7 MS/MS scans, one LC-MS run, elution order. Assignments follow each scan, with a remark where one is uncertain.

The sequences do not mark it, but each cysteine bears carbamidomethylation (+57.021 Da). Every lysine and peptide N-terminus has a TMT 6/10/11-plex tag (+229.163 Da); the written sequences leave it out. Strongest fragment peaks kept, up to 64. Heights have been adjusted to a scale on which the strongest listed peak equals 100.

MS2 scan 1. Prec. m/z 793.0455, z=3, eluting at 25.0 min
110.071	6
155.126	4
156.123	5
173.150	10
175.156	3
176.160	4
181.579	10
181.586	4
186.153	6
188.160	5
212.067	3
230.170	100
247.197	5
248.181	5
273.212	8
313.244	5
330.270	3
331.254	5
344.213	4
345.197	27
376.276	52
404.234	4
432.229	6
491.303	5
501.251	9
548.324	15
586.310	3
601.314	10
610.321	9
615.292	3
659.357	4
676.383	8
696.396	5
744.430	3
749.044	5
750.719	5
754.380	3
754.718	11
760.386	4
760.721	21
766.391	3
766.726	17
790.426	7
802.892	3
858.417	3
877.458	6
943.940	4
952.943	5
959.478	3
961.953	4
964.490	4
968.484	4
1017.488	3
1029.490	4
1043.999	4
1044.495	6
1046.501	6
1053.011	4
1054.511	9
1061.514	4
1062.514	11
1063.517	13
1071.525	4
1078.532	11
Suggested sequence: DSS[+79.9663]NKNDNSSNQGDK
ID confidence: probable
Theoretical neutral mass: 2376.1163 Da
Cleavages seen: 10 of 14
Residues whose order the peaks leave open: S3-D7
Matched peaks:
110.071	6	unassigned
155.126	4	unassigned
156.123	5	unassigned
173.150	10	unassigned
175.156	3	unassigned
176.160	4	unassigned
181.579	10	unassigned
181.586	4	unassigned
186.153	6	unassigned
188.160	5	unassigned
212.067	3	unassigned
230.170	100	whole tag
247.197	5	unassigned
248.181	5	unassigned
273.212	8	unassigned
313.244	5	unassigned
330.270	3	unassigned
331.254	5	unassigned
344.213	4	unassigned
345.197	27	b1
376.276	52	y1
404.234	4	a2
432.229	6	b2
491.303	5	y2
501.251	9	b3-H3PO4
548.324	15	y3
586.310	3	unassigned
601.314	10	b7-H3PO4(2+)
610.321	9	unassigned
615.292	3	b4-H3PO4
659.357	4	y4-NH3
676.383	8	y4
696.396	5	unassigned
744.430	3	unassigned
749.044	5	unassigned
750.719	5	unassigned
754.380	3	unassigned
754.718	11	unassigned
760.386	4	precursor-H3PO4(3+)
760.721	21	unassigned
766.391	3	unassigned
766.726	17	unassigned
790.426	7	y5
802.892	3	unassigned
858.417	3	unassigned
877.458	6	y6
943.940	4	unassigned
952.943	5	unassigned
959.478	3	unassigned
961.953	4	unassigned
964.490	4	y7
968.484	4	unassigned
1017.488	3	unassigned
1029.490	4	unassigned
1043.999	4	unassigned
1044.495	6	unassigned
1046.501	6	unassigned
1053.011	4	unassigned
1054.511	9	unassigned
1061.514	4	y8-NH3
1062.514	11	unassigned
1063.517	13	unassigned
1071.525	4	unassigned
1078.532	11	y8

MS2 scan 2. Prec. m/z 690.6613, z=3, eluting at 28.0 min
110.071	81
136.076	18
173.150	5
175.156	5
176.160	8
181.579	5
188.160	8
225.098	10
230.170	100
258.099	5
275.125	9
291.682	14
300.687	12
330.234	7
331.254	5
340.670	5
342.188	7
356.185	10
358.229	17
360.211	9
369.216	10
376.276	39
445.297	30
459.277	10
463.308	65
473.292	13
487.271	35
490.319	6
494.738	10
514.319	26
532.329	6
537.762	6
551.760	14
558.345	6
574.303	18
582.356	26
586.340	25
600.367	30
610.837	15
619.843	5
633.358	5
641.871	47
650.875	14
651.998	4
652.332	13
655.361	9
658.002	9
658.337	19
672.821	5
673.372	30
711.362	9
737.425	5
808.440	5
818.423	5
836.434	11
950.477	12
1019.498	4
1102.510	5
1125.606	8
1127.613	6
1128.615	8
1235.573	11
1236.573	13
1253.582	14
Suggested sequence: QEVSYNS[+79.9663]TDHHSK
ID confidence: favoured
Other contenders: QEVSYNST[+79.9663]DHHSK (outside chance)
The fragments leave the site open.
Matched peaks, taking the likeliest candidate:
110.071	81	H immonium
136.076	18	Y immonium
173.150	5	unassigned
175.156	5	unassigned
176.160	8	unassigned
181.579	5	unassigned
188.160	8	unassigned
225.098	10	int HS
230.170	100	whole tag
258.099	5	unassigned
275.125	9	int HH
291.682	14	y3-H2O(2+)
300.687	12	y3(2+)
330.234	7	a1
331.254	5	unassigned
340.670	5	unassigned
342.188	7	unassigned
356.185	10	unassigned
358.229	17	b1
360.211	9	y4-H2O(2+)
369.216	10	y4(2+)
376.276	39	y1
445.297	30	y2-H2O
459.277	10	a2
463.308	65	y2
473.292	13	unassigned
487.271	35	b2
490.319	6	unassigned
494.738	10	unassigned
514.319	26	unassigned
532.329	6	unassigned
537.762	6	unassigned
551.760	14	unassigned
558.345	6	a3
574.303	18	unassigned
582.356	26	y3-H2O
586.340	25	b3
600.367	30	y3
610.837	15	unassigned
619.843	5	unassigned
633.358	5	unassigned
641.871	47	unassigned
650.875	14	unassigned
651.998	4	unassigned
652.332	13	unassigned
655.361	9	b4-H2O
658.002	9	precursor-H3PO4(3+)
658.337	19	precursor-H3PO4(3+) 13C
672.821	5	unassigned
673.372	30	b4
711.362	9	unassigned
737.425	5	y4
808.440	5	a5
818.423	5	b5-H2O
836.434	11	b5
950.477	12	b6
1019.498	4	b7-H3PO4
1102.510	5	unassigned
1125.606	8	unassigned
1127.613	6	unassigned
1128.615	8	unassigned
1235.573	11	b9-H3PO4
1236.573	13	b9-H3PO4 13C
1253.582	14	unassigned

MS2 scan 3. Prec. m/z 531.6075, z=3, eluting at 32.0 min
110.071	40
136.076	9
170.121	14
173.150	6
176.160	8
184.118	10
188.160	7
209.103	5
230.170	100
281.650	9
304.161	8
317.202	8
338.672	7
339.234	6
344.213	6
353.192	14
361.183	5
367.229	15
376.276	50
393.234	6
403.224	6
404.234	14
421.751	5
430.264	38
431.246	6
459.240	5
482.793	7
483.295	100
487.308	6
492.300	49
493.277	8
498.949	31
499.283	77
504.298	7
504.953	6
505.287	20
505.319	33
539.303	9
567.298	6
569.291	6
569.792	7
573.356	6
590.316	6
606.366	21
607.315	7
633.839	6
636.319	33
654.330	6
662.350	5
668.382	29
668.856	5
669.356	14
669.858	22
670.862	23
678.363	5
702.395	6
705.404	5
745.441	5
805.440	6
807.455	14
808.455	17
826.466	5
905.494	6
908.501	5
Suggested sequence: SSYS[+79.9663]PRTEK
ID confidence: secure
Theoretical neutral mass: 1591.8013 Da
Cleavages seen: 7 of 8
Residues whose order the peaks leave open: P5-R6
Matched peaks:
110.071	40	unassigned
136.076	9	Y immonium
170.121	14	unassigned
173.150	6	unassigned
176.160	8	unassigned
184.118	10	unassigned
188.160	7	unassigned
209.103	5	unassigned
230.170	100	whole tag
281.650	9	unassigned
304.161	8	unassigned
317.202	8	b1
338.672	7	unassigned
339.234	6	unassigned
344.213	6	unassigned
353.192	14	unassigned
361.183	5	unassigned
367.229	15	unassigned
376.276	50	y1
393.234	6	unassigned
403.224	6	unassigned
404.234	14	b2
421.751	5	y5-NH3(2+)
430.264	38	y5(2+)
431.246	6	unassigned
459.240	5	unassigned
482.793	7	unassigned
483.295	100	unassigned
487.308	6	y2-H2O
492.300	49	unassigned
493.277	8	unassigned
498.949	31	precursor-H3PO4(3+)
499.283	77	unassigned
504.298	7	unassigned
504.953	6	unassigned
505.287	20	unassigned
505.319	33	y2
539.303	9	a3
567.298	6	b3
569.291	6	unassigned
569.792	7	unassigned
573.356	6	unassigned
590.316	6	unassigned
606.366	21	y3
607.315	7	unassigned
633.839	6	unassigned
636.319	33	b4-H3PO4
654.330	6	unassigned
662.350	5	unassigned
668.382	29	unassigned
668.856	5	unassigned
669.356	14	unassigned
669.858	22	unassigned
670.862	23	unassigned
678.363	5	unassigned
702.395	6	unassigned
705.404	5	unassigned
745.441	5	y4-NH3
805.440	6	unassigned
807.455	14	unassigned
808.455	17	unassigned
826.466	5	unassigned
905.494	6	unassigned
908.501	5	unassigned

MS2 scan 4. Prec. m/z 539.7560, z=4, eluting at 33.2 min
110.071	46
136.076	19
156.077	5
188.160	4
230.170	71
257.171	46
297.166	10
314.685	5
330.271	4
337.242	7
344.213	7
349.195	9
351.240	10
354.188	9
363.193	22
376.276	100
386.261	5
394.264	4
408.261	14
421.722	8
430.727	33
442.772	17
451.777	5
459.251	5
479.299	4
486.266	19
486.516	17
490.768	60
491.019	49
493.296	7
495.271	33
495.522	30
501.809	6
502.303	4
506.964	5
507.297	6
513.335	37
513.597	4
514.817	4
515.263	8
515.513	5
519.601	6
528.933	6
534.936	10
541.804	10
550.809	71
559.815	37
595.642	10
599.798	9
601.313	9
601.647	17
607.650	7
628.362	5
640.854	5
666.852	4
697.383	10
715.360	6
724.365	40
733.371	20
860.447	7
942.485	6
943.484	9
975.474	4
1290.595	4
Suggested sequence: NKNS[+79.9663]TDYS[+79.9663]DHK
ID confidence: favoured
Other contenders: NKNST[+79.9663]DYS[+79.9663]DHK (outside chance)
The fragments leave the site open.
Matched peaks, taking the likeliest candidate:
110.071	46	H immonium
136.076	19	Y immonium
156.077	5	unassigned
188.160	4	unassigned
230.170	71	whole tag
257.171	46	y2(2+)
297.166	10	unassigned
314.685	5	y3(2+)
330.271	4	unassigned
337.242	7	unassigned
344.213	7	b1
349.195	9	y4-H3PO4(2+)
351.240	10	b2(2+)
354.188	9	unassigned
363.193	22	unassigned
376.276	100	y1
386.261	5	unassigned
394.264	4	unassigned
408.261	14	b3(2+)
421.722	8	unassigned
430.727	33	y5-H3PO4(2+)
442.772	17	b4-H3PO4(2+)
451.777	5	unassigned
459.251	5	unassigned
479.299	4	unassigned
486.266	19	unassigned
486.516	17	unassigned
490.768	60	unassigned
491.019	49	unassigned
493.296	7	b5-H3PO4(2+)
495.271	33	unassigned
495.522	30	unassigned
501.809	6	unassigned
502.303	4	unassigned
506.964	5	unassigned
507.297	6	unassigned
513.335	37	y2
513.597	4	unassigned
514.817	4	unassigned
515.263	8	precursor-H3PO4(4+)
515.513	5	precursor-H3PO4(4+) 13C
519.601	6	unassigned
528.933	6	unassigned
534.936	10	unassigned
541.804	10	unassigned
550.809	71	b6-H3PO4(2+)
559.815	37	unassigned
595.642	10	unassigned
599.798	9	b6(2+)
601.313	9	unassigned
601.647	17	unassigned
607.650	7	unassigned
628.362	5	y3
640.854	5	unassigned
666.852	4	unassigned
697.383	10	y4-H3PO4
715.360	6	unassigned
724.365	40	unassigned
733.371	20	unassigned
860.447	7	y5-H3PO4
942.485	6	unassigned
943.484	9	unassigned
975.474	4	y6-H3PO4
1290.595	4	unassigned

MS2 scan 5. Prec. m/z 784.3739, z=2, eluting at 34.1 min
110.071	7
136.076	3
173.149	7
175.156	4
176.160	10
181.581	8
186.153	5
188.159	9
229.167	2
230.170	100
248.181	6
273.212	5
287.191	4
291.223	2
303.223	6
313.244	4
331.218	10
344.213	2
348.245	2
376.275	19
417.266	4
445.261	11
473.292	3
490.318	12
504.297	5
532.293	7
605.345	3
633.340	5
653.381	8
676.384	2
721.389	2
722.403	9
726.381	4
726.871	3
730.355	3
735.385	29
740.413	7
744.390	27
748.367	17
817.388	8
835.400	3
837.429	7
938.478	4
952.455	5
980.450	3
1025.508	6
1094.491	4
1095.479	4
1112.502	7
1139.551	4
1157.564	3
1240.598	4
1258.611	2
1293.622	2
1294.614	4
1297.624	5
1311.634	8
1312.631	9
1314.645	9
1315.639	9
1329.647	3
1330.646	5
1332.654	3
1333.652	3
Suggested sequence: TNSTDS[+79.9663]YNK
ID confidence: secure
Theoretical neutral mass: 1566.7333 Da
Cleavages seen: 8 of 8
Residues whose order the peaks leave open: none
Matched peaks:
110.071	7	unassigned
136.076	3	Y immonium
173.149	7	unassigned
175.156	4	unassigned
176.160	10	unassigned
181.581	8	unassigned
186.153	5	unassigned
188.159	9	unassigned
229.167	2	unassigned
230.170	100	whole tag
248.181	6	unassigned
273.212	5	unassigned
287.191	4	unassigned
291.223	2	unassigned
303.223	6	a1
313.244	4	unassigned
331.218	10	b1
344.213	2	unassigned
348.245	2	unassigned
376.275	19	y1
417.266	4	a2
445.261	11	b2
473.292	3	y2-NH3
490.318	12	y2
504.297	5	a3
532.293	7	b3
605.345	3	a4
633.340	5	b4
653.381	8	y3
676.384	2	unassigned
721.389	2	unassigned
722.403	9	y4-H3PO4
726.381	4	unassigned
726.871	3	unassigned
730.355	3	b5-H2O
735.385	29	precursor-H3PO4(2+)
740.413	7	unassigned
744.390	27	unassigned
748.367	17	b5
817.388	8	b6-H3PO4
835.400	3	unassigned
837.429	7	y5-H3PO4
938.478	4	y6-H3PO4
952.455	5	unassigned
980.450	3	b7-H3PO4
1025.508	6	y7-H3PO4
1094.491	4	b8-H3PO4
1095.479	4	unassigned
1112.502	7	unassigned
1139.551	4	y8-H3PO4
1157.564	3	unassigned
1240.598	4	unassigned
1258.611	2	unassigned
1293.622	2	unassigned
1294.614	4	unassigned
1297.624	5	unassigned
1311.634	8	unassigned
1312.631	9	unassigned
1314.645	9	unassigned
1315.639	9	unassigned
1329.647	3	unassigned
1330.646	5	unassigned
1332.654	3	unassigned
1333.652	3	unassigned

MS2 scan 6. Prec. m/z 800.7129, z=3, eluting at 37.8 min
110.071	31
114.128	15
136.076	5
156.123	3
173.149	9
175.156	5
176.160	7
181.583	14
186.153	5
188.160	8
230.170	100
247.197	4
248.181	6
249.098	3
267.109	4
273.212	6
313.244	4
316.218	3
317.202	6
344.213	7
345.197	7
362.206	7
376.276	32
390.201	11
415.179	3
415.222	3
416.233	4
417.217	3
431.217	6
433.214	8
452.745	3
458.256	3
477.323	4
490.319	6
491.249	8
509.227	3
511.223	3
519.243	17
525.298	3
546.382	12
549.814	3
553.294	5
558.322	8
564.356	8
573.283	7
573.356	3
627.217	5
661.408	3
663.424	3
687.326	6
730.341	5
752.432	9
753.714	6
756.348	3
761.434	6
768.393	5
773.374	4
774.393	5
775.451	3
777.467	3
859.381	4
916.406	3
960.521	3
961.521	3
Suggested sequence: CEPNEGSTT[+79.9663]PSRNDGIK
ID confidence: uncertain
Other contenders: CEPNEGS[+79.9663]TTPSRNDGIK (outside chance); CEPNEGST[+79.9663]TPSRNDGIK (outside chance)
The fragments leave the site open.
Matched peaks, taking the likeliest candidate:
110.071	31	unassigned
114.128	15	unassigned
136.076	5	unassigned
156.123	3	unassigned
173.149	9	unassigned
175.156	5	unassigned
176.160	7	unassigned
181.583	14	unassigned
186.153	5	unassigned
188.160	8	unassigned
230.170	100	whole tag
247.197	4	unassigned
248.181	6	unassigned
249.098	3	unassigned
267.109	4	unassigned
273.212	6	unassigned
313.244	4	unassigned
316.218	3	unassigned
317.202	6	unassigned
344.213	7	unassigned
345.197	7	unassigned
362.206	7	a1
376.276	32	y1
390.201	11	b1
415.179	3	unassigned
415.222	3	unassigned
416.233	4	unassigned
417.217	3	unassigned
431.217	6	unassigned
433.214	8	unassigned
452.745	3	unassigned
458.256	3	unassigned
477.323	4	unassigned
490.319	6	unassigned
491.249	8	a2
509.227	3	unassigned
511.223	3	unassigned
519.243	17	b2
525.298	3	unassigned
546.382	12	y3
549.814	3	y8-NH3(2+)
553.294	5	unassigned
558.322	8	y8(2+)
564.356	8	unassigned
573.283	7	unassigned
573.356	3	unassigned
627.217	5	unassigned
661.408	3	y4
663.424	3	unassigned
687.326	6	unassigned
730.341	5	b4
752.432	9	unassigned
753.714	6	unassigned
756.348	3	unassigned
761.434	6	unassigned
768.393	5	unassigned
773.374	4	unassigned
774.393	5	unassigned
775.451	3	y5
777.467	3	unassigned
859.381	4	b5
916.406	3	b6
960.521	3	unassigned
961.521	3	unassigned

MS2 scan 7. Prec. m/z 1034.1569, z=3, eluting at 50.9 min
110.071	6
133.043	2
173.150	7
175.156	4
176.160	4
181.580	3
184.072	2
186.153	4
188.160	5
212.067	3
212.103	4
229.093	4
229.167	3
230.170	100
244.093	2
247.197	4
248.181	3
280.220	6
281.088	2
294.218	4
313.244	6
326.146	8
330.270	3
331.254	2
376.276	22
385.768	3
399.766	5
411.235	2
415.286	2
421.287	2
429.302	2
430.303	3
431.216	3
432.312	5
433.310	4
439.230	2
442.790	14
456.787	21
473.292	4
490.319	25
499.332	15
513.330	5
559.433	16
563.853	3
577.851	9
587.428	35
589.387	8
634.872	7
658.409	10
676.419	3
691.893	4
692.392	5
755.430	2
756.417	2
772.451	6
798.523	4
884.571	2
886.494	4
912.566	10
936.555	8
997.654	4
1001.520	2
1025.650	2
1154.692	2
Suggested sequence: KPNNIENNEESNCDNNS[+79.9663]VNK
ID confidence: secure
Theoretical neutral mass: 3099.4537 Da
Cleavages seen: 11 of 19
Residues whose order the peaks leave open: P2-N3, E10-S17
Matched peaks:
110.071	6	unassigned
133.043	2	C(cam) immonium
173.150	7	unassigned
175.156	4	unassigned
176.160	4	unassigned
181.580	3	unassigned
184.072	2	unassigned
186.153	4	unassigned
188.160	5	unassigned
212.067	3	unassigned
212.103	4	int PN
229.093	4	int NN
229.167	3	unassigned
230.170	100	whole tag
244.093	2	int EN
247.197	4	unassigned
248.181	3	unassigned
280.220	6	unassigned
281.088	2	unassigned
294.218	4	b1(2+)
313.244	6	unassigned
326.146	8	int PNN
330.270	3	unassigned
331.254	2	unassigned
376.276	22	y1
385.768	3	unassigned
399.766	5	b3(2+)
411.235	2	unassigned
415.286	2	unassigned
421.287	2	unassigned
429.302	2	unassigned
430.303	3	unassigned
431.216	3	unassigned
432.312	5	unassigned
433.310	4	unassigned
439.230	2	int PNNI
442.790	14	unassigned
456.787	21	b4(2+)
473.292	4	y2-NH3
490.319	25	y2
499.332	15	unassigned
513.330	5	b5(2+)
559.433	16	a1
563.853	3	unassigned
577.851	9	b6(2+)
587.428	35	b1
589.387	8	y3
634.872	7	b7(2+)
658.409	10	y4-H3PO4
676.419	3	unassigned
691.893	4	b8(2+)
692.392	5	b8(2+) 13C
755.430	2	unassigned
756.417	2	b9(2+)
772.451	6	y5-H3PO4
798.523	4	b3
884.571	2	a4
886.494	4	y6-H3PO4
912.566	10	b4
936.555	8	unassigned
997.654	4	a5
1001.520	2	y7-H3PO4
1025.650	2	b5
1154.692	2	b6

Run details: Species of origin: Plasmodium falciparum 3D7. Sample details: strain: 3D7 DiCre PP7-HA:loxP; material: schizonts (saponin-lysed parasite pellet); medium: RPMI 1640 with Albumax II in human erythrocytes; extract: SMOAC phosphopeptide enrichment, basic reversed-phase fractionation; tmt channels: vehicle (DMSO) vs rapamycin-induced PP7 disruption, 5 each; fraction: fraction 4. Protease: trypsin. Instrument: Orbitrap Eclipse; fragmentation: HCD.